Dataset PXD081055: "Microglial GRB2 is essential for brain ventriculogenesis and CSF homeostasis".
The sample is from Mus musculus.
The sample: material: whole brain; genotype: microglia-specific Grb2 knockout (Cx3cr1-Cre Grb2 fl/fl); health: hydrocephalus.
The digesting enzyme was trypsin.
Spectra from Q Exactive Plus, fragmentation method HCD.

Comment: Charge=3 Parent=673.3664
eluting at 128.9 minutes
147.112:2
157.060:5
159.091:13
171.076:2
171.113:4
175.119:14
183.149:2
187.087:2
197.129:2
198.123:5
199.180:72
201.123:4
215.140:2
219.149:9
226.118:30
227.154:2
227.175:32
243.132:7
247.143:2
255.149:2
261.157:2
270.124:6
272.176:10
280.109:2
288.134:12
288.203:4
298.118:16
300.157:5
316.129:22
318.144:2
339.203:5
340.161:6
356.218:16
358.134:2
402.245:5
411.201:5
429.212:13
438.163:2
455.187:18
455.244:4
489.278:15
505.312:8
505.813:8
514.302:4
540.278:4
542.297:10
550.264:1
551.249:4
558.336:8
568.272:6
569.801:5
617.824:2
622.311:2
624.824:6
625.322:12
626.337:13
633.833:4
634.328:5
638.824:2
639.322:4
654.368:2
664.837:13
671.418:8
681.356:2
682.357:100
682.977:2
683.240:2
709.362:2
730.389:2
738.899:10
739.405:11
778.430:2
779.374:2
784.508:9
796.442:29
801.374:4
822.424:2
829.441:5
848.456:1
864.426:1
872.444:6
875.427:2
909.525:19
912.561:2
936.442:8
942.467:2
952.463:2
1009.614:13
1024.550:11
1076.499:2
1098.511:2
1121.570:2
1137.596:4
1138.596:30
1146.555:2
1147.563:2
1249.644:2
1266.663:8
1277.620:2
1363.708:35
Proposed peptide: LIEWLPQNDLLGHSNIR
Confidence: 0.99
Molecular formula: C91H144N26O26
Monoisotopic mass: 2017.0745 Da
Explained intensity: 75%
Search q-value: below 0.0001
Protein: 2-hydroxyacylsphingosine 1-beta-galactosyltransferase (Ugt8, Q64676)
Residues: 337-353
Organism: Mus musculus
Residues whose order the peaks leave open: L11-G12
Explained peaks: 175.119 (y1 +R), 288.203 (y2 +I), 402.245 (y3 +N), 489.278 (y4 +S), 626.337 (y5 +H), 796.442 (y7 +LG), 909.525 (y8 +L), 1024.550 (y9 +D), 1138.596 (y10 +N), 569.801 (y10 2+), 1266.663 (y11 +Q), 633.833 (y11 2+), 1363.708 (y12 +P), 682.357 (y12 2+), 738.899 (y13 2+ +L), 227.175 (b2 +LI), 356.218 (b3 +E), 542.297 (b4 +W), 778.430 (y7-H2O), 1121.570 (y10-NH3), 624.824 (y11-H2O 2+), 625.322 (y11-NH3 2+), 730.389 (y13-NH3 2+), 199.180 (a2), 514.302 (a4), 171.113 (internal LG), 198.123 (internal PQ-CO), 215.140 (internal IE-CO), 226.118 (internal PQ), 243.132 (internal IE), 288.134 (internal EW-CO), 298.118 (internal EW-H2O), 316.129 (internal EW), 339.203 (internal LPQ), 340.161 (internal PQN), 358.134 (internal QND), 411.201 (internal IEW-H2O), 429.212 (internal IEW), 455.187 (internal PQND), 568.272 (internal PQNDL), 681.356 (internal PQNDLL), 159.091 (imm. W), 739.405 (y13 2+ isotope)
Probable second peptide in the scan: TSFPQILGQVVR [z=2] - 558.336 (y5), 671.418 (y6), 784.508 (y7), 912.561 (y8), 1009.614 (y9)